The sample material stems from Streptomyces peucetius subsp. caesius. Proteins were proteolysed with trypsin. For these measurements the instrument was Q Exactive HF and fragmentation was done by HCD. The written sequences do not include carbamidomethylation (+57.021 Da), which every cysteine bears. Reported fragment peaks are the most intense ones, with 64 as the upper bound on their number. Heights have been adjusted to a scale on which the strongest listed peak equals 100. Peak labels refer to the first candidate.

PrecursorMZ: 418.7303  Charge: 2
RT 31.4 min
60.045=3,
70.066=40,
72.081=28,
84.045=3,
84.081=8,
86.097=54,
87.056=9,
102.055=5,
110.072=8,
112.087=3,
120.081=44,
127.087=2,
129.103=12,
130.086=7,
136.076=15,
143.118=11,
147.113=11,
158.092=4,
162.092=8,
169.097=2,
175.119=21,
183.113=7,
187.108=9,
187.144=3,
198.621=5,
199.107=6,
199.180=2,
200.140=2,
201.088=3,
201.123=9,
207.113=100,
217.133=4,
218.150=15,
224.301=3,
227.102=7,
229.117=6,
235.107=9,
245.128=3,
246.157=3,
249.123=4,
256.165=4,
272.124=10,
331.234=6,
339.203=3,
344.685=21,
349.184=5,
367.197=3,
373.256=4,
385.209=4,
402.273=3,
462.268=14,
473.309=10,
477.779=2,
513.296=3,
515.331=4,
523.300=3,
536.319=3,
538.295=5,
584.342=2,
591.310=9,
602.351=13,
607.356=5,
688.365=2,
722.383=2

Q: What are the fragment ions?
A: 147.113 is y1 +K; 218.150 is y2 +A; 331.234 is y3 +L; 402.273 is y4 +A; 473.309 is y5 +A; 602.351 is y6 +E; 235.107 is b2 +SF; 129.103 is y1-H2O; 130.086 is y1-NH3; 200.140 is y2-H2O; 201.123 is y2-NH3; 584.342 is y6-H2O; 60.045 is a1; 207.113 is a2; 201.088 is int. EA; 256.165 is int. AAL; 272.124 is int. EAA; 385.209 is int. EAAL; 84.045 is Imm-E-H2O; 84.081 is Imm-K-NH3; 86.097 is Imm-L/I; 102.055 is Imm-E; 120.081 is Imm-F

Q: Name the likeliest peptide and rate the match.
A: SFEAALAK
Probability: 0.99
Alternatives: none
Further peaks fit a co-eluting peptide: LDAYVVR, 2+, precursor 418.24. Ions: 175.119 is y1; 229.117 is b2; 373.256 is y3; 536.319 is y4; 607.356 is y5; 722.383 is y6